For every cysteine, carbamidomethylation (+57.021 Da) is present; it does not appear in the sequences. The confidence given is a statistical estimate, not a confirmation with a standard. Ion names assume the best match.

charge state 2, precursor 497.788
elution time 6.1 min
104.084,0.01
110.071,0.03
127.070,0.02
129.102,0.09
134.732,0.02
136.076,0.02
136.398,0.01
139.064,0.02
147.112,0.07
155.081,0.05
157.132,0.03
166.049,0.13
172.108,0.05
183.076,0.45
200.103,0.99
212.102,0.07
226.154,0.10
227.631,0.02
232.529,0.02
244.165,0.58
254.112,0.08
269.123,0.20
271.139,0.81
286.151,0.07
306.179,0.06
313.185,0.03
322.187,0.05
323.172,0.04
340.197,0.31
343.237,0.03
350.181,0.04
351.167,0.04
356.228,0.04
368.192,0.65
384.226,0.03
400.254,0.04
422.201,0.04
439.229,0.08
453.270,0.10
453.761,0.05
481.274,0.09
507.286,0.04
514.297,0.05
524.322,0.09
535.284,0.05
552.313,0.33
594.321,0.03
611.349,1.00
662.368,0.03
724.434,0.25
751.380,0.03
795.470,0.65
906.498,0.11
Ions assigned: 147.112 y1 +K, 244.165 y2 +P, 343.237 y3 +V, 400.254 y4 +G, 514.297 y5 +N, 611.349 y6 +P, 306.179 y6 2+, 724.434 y7 +L, 795.470 y8 +A, 200.103 b2 +AQ, 271.139 b3 +A, 384.226 b4 +L, 481.274 b5 +P, 129.102 y1-H2O, 226.154 y2-H2O, 594.321 y6-NH3, 906.498 y9-NH3, 183.076 b2-NH3, 254.112 b3-NH3, 172.108 a2, 356.228 a4, 212.102 int(PN), 269.123 int(PNG), 313.185 int(QAL), 368.192 int(PNGV)
Sequence: AQALPNGVPK
Posterior probability: 99%
Modified residues: none | Elemental formula: C44H75N13O13 | Calculated mass: 993.5607 Da | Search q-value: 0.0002 | Observed mass: 993.561 Da | Residues whose order the peaks leave open: A1-Q2

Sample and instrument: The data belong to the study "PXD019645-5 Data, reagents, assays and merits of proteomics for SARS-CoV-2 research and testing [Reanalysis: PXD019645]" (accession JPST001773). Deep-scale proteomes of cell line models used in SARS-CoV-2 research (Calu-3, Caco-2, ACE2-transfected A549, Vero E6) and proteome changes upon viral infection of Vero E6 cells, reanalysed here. Proteins were subjected to digestion with trypsin. The mass spectrometer used for acquisition was Orbitrap Fusion Lumos.